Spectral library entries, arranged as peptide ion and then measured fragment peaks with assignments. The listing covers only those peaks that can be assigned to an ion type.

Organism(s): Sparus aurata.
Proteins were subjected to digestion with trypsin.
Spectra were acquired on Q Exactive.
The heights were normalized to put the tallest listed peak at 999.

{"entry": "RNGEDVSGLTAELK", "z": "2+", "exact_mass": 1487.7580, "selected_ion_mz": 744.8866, "m_z": [129.102,130.086,147.112,173.091,201.086,260.196,460.274,506.247,515.250,572.240,735.881,815.364,818.463,900.445,928.447,1029.499,1100.517,1229.577], "RelativeIntensity": [820,210,748,220,223,632,230,390,218,359,261,500,237,387,325,242,328,999], "label": ["y1-H2O","y1-NH3","y1","internal TA","internal AE","y2","y4","b10-H2O^2+","b10^2+","b5","precursor-H2O^2+","b8","y8","a9","b9","b10","b11","b12"]}
Confidence in the match: secure, 99%